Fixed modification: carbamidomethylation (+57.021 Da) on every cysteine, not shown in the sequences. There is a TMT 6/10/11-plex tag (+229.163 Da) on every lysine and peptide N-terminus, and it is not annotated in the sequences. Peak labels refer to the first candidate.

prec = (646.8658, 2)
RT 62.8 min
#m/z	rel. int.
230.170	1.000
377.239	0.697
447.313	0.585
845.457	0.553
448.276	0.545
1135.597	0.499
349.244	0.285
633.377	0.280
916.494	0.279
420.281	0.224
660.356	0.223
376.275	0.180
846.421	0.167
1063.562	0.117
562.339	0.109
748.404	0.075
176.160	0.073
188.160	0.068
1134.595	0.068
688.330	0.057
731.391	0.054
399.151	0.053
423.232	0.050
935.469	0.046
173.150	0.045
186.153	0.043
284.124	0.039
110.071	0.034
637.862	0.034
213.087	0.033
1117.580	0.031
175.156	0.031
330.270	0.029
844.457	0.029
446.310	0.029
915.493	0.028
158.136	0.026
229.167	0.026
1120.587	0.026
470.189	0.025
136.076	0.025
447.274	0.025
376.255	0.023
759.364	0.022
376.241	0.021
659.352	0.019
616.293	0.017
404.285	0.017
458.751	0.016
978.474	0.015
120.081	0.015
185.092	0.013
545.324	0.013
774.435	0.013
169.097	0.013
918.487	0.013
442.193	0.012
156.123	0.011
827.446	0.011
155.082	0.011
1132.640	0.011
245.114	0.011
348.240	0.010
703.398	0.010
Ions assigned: imm(F) = 120.081, int(AP) = 169.097, int(PD-CO) = 185.092, int(PD) = 213.087, whole tag = 230.170, int(APD) = 284.124, a1 = 349.244, y1 = 376.275, b1 = 377.239, int(PDAN[Deamidated]) = 399.151, a2 = 420.281, y6(2+) = 423.232, y2 = 447.313, b2 = 448.276, y7(2+) = 458.751, int(PDAN[Deamidated]A) = 470.189, b3 = 545.324, y3 = 562.339, y4 = 633.377, parent-H2O(2+) = 637.862, b4 = 660.356, a5 = 703.398, b5 = 731.391, y5 = 748.404, y6-H2O = 827.446, y6 = 845.457, b6 = 846.421, y7 = 916.494
Peptide matches: {"FAPDAN[Deamidated]AK": "confident, 99%"}
PTMs: deamidation on N6
Formula: C53[13C]8H95N11[15N]2O17
Error: -0.6 ppm
Intensity explained: 78%
Bonds covered: 7 of 7
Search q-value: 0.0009
Precursor neutral mass: 1291.717 Da

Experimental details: Organism(s): Synechococcus elongatus PCC 7942 = FACHB-805. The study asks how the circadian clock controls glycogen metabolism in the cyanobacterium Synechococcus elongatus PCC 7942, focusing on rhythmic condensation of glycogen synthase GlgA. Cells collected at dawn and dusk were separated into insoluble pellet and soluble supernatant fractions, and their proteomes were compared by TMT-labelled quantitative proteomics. Experimental condition: strain: PCC 7942; time: dawn; extract: insoluble pellet fraction. Proteins were cut into peptides with trypsin. Instrument: Orbitrap Fusion Lumos; fragmentation: HCD.